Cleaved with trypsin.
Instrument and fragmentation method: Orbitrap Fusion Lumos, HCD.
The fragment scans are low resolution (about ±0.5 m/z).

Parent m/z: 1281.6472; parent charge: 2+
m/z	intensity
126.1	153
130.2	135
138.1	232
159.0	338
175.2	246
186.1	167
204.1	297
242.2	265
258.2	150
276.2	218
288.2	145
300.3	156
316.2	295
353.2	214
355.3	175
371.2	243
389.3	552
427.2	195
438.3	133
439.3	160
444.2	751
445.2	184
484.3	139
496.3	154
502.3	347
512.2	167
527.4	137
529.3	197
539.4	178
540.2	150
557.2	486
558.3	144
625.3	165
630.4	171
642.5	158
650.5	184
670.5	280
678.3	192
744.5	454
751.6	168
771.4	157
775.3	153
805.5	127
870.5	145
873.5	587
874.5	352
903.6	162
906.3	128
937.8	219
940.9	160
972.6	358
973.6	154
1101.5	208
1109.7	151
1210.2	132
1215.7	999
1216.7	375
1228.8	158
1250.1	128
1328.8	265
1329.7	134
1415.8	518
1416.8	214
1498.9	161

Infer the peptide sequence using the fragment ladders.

The 2+ precursor ion, m/z 1281.6472, has neutral mass 2561.280 Da.

y series (read from the C-terminus; start 19.018, water plus a proton):
y1 175.2: +156.2 = R
y2 276.2: +101.0 = T
y3 389.3: +113.1 = L/I
y4 502.3: +113.0 = L/I
y5 630.4: +128.1 = K/Q
y6 744.5: +114.1 = N
y7 873.5: +129.0 = E
y8 972.6: +99.1 = V
y9 1101.5: +128.9 = E
y10 1215.7: +114.2 = N
y11 1328.8: +113.1 = L/I
y12 1415.8: +87.0 = S
From the last y ion to the whole peptide (MH+): 1146.5 = a gap of unknown composition

b ladder (N-terminus first), start = proton (1.007):
b2 316.2: +315.2 = perhaps E + W (order unknown)
b3 444.2: +128.0 = K/Q
b4 557.2: +113.0 = L/I
b5 670.5: +113.3 = L/I
b6 771.4: +100.9 = T

The complement of y 1415.8 lies 376.1 from b 771.4: a gap of unknown composition

Result: (315.2 Da)(K/Q)LLT(376.1 Da)SLNEVEN(K/Q)LLTR, incomplete where a mass is shown. L stands for leucine or isoleucine, which have the same mass.

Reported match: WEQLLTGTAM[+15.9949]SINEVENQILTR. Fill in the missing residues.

The gap of 315.2 is WE, calculated 315.122.
The gap of 376.1 is GTAM[+15.9949], calculated 376.142.
Calculated mass 2561.280 Da; observed 2561.280 Da.

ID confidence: confident
Ion assignments: y1 (175.2), y2 (276.2), y3 (389.3), y4 (502.3), y5 (630.4), y6 (744.5), y7 (873.5), y8 (972.6), y9 (1101.5), y10 (1215.7), y11 (1328.8), y12 (1415.8), b2 (316.2), b3 (444.2), b4 (557.2), b5 (670.5), b6 (771.4), y2-H2O (258.2), y3-H2O (371.2), y4-H2O (484.3), b3-NH3 (427.2), b4-H2O (539.4), a2 (288.2), a4 (529.3), b3 iso1 (445.2), b4 iso1 (558.3), y7 iso1 (874.5), y8 iso1 (973.6), y10 iso1 (1216.7), y12 iso1 (1416.8)